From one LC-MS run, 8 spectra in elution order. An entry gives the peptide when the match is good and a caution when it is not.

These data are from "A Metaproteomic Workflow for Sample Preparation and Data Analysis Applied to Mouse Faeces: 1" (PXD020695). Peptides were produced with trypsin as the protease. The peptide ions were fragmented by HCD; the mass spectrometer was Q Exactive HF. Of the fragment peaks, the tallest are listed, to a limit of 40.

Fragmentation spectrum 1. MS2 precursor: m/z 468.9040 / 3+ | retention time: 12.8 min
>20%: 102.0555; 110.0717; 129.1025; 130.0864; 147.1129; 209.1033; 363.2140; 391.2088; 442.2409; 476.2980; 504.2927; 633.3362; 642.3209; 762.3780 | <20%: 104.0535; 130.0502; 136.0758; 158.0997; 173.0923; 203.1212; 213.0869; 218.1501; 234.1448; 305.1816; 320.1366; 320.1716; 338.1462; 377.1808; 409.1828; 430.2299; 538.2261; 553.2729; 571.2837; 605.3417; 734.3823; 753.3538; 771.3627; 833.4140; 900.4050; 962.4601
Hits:
* RYAIEEAEHASK as its M+1 isotope	confident, 99%
Neutral mass: 1403.690 Da (M+1 peak)
Peak identities:
mz,ion
147.1129,y1
234.1448,y2
305.1816,y3
442.2409,y4
571.2837,y5
642.3209,y6
771.3627,y7
900.4050,y8
320.1716,b2
391.2088,b3
504.2927,b4
633.3362,b5
762.3780,b6
833.4140,b7
962.4601,b8
129.1025,y1-H2O
130.0864,y1-NH3
553.2729,y5-H2O
753.3538,y7-H2O
377.1808,y7-H2O(2+)
363.2140,a3
476.2980,a4
605.3417,a5
734.3823,a6
209.1033,int HA
320.1366,int AEH-H2O
338.1462,int AEH
409.1828,int AEHA
102.0555,Imm-E
110.0717,Imm-H
136.0758,Imm-Y

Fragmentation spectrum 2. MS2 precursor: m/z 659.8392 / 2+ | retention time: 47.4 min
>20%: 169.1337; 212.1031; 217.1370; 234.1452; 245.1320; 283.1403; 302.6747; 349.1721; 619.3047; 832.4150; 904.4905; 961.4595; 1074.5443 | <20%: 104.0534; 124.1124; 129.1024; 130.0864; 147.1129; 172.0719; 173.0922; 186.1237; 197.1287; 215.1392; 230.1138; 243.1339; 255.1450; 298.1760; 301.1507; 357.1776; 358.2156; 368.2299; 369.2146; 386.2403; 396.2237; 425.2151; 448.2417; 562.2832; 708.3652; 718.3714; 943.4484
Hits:
* LMLQ(deam)NVGNVDSK	confident, 98%
Neutral mass: 1317.664 Da
Peak identities:
mz,ion
147.1129,y1
234.1452,y2
349.1721,y3
448.2417,y4
562.2832,y5
619.3047,y6
718.3714,y7
832.4150,y8
961.4595,y9
1074.5443,y10
245.1320,b2
358.2156,b3
129.1024,y1-H2O
130.0864,y1-NH3
301.1507,y6-H2O(2+)
943.4484,y9-H2O
217.1370,a2
172.0719,int GN
215.1392,int LQ(deam)-CO
243.1339,int LQ(deam)
357.1776,int LQ(deam)N
104.0534,Imm-M

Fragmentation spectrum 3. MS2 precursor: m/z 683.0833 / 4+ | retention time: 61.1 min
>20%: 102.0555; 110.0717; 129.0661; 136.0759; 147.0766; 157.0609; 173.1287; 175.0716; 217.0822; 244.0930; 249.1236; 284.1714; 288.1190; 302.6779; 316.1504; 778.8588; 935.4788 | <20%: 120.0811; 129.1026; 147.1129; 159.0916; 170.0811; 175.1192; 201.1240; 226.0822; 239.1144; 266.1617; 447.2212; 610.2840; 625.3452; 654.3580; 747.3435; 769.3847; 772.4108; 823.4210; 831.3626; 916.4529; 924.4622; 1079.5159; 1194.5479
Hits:
* SSSLYTVHTPVPAGHDYFDEGLAHK as its M+1 isotope	probable, 90%
Neutral mass: 2728.304 Da (M+1 peak)
Peak identities:
mz,ion
147.1129,y1
284.1714,y2
654.3580,y6
769.3847,y7
916.4529,y8
1079.5159,y9
1194.5479,y10
778.8588,y14(2+)
175.0716,b2
129.1026,y1-H2O
266.1617,y2-H2O
157.0609,b2-H2O
244.0930,b3-H2O
147.0766,a2
129.0661,int AG
173.1287,int SL-CO
201.1240,int SL
239.1144,int HT
102.0555,Imm-E
110.0717,Imm-H
120.0811,Imm-F
136.0759,Imm-Y

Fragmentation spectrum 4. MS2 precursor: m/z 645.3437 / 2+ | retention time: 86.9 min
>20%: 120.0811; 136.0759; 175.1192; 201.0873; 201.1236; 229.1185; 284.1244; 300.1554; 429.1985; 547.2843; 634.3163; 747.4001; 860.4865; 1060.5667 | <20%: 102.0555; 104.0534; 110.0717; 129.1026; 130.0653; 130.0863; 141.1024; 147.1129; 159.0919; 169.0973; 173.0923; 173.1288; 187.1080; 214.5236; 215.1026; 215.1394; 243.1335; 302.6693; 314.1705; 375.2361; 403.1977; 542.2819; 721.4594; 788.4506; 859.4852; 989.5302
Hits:
* DIAEILSGDVTR as its M+1 isotope	confident, 99%
Neutral mass: 1288.673 Da (M+1 peak)
Peak identities:
mz,ion
175.1192,y1
375.2361,y3
547.2843,y5
634.3163,y6
747.4001,y7
860.4865,y8
989.5302,y9
1060.5667,y10
229.1185,b2
300.1554,b3
429.1985,b4
542.2819,b5
201.1236,a2
173.0923,int AE-CO
187.1080,int DV-CO
201.0873,int AE
215.1026,int DV
215.1394,int EI-CO
243.1335,int EI
314.1705,int IAE
102.0555,Imm-E

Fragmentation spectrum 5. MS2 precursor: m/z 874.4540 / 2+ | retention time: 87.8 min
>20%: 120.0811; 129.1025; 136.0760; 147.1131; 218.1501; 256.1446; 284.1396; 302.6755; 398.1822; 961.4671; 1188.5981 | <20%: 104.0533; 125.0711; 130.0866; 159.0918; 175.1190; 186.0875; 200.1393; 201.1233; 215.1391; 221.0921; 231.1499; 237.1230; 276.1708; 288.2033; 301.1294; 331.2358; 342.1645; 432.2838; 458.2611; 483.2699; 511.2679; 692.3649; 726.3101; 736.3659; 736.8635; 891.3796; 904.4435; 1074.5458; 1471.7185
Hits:
* KFPWNIGPDEMTIAK as its M+1 isotope	confident, 99%
Neutral mass: 1746.893 Da (M+1 peak)
Peak identities:
mz,ion
147.1131,y1
218.1501,y2
331.2358,y3
432.2838,y4
692.3649,y6
904.4435,y8
961.4671,y9
1074.5458,y10
1188.5981,y11
1471.7185,y13
736.3659,y13(2+)
276.1708,b2
129.1025,y1-H2O
130.0866,y1-NH3
200.1393,y2-H2O
201.1233,y2-NH3
215.1391,int TI
256.1446,int PW-CO
284.1396,int PW
301.1294,int WN
398.1822,int PWN
511.2679,int PWNI
104.0533,Imm-M
120.0811,Imm-F
159.0918,Imm-W
736.8635,y13(2+) M+1

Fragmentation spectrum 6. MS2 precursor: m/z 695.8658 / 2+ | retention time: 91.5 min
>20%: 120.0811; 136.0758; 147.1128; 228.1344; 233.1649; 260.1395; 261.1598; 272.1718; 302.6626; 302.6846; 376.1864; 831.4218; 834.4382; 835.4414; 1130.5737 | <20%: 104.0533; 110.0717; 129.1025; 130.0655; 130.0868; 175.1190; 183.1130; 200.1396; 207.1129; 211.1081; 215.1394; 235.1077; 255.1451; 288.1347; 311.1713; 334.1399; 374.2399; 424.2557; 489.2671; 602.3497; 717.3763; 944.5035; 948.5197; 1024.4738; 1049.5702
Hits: no peptide assigned
Neutral mass: 1389.717 Da

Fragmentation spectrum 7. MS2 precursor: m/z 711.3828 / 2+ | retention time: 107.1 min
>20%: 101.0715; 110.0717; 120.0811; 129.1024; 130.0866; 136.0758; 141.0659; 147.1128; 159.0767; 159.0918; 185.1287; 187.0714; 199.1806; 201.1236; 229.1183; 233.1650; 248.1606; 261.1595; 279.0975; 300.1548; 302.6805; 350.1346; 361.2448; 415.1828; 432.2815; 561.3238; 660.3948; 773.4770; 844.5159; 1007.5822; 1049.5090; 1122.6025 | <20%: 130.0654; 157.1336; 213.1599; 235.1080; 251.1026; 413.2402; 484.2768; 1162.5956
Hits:
* ADIDYALVEALTK	likely, 75%
Neutral mass: 1420.751 Da
Peak identities:
mz,ion
147.1128,y1
248.1606,y2
361.2448,y3
432.2815,y4
561.3238,y5
660.3948,y6
773.4770,y7
844.5159,y8
1007.5822,y9
1122.6025,y10
187.0714,b2
300.1548,b3
415.1828,b4
129.1024,y1-H2O
130.0866,y1-NH3
159.0767,a2
157.1336,int AL-CO
185.1287,int AL
201.1236,int DI-CO
213.1599,int LV
229.1183,int DI
235.1080,int YA
251.1026,int DY-CO
279.0975,int DY
350.1346,int DYA
413.2402,int ALVE
136.0758,Imm-Y

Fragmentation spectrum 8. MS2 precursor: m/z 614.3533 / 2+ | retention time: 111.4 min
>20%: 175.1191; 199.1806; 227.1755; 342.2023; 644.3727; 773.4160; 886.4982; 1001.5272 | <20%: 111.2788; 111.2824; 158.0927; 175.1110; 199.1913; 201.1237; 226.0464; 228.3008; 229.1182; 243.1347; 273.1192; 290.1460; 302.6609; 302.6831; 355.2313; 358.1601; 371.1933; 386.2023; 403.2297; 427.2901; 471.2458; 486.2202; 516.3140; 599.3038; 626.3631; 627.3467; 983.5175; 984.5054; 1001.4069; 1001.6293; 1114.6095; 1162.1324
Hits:
* ILDIEQLLDR	likely, 75%
Neutral mass: 1226.692 Da
Peak identities:
mz,ion
175.1191,y1
290.1460,y2
403.2297,y3
516.3140,y4
644.3727,y5
773.4160,y6
886.4982,y7
1001.5272,y8
1114.6095,y9
227.1755,b2
342.2023,b3
158.0927,y1-NH3
273.1192,y2-NH3
386.2023,y3-NH3
626.3631,y5-H2O
627.3467,y5-NH3
983.5175,y8-H2O
984.5054,y8-NH3
199.1806,a2
201.1237,int LD-CO
229.1182,int LD
243.1347,int IE
355.2313,int QLL
358.1601,int DIE
371.1933,int IEQ
471.2458,int LDIE
486.2202,int DIEQ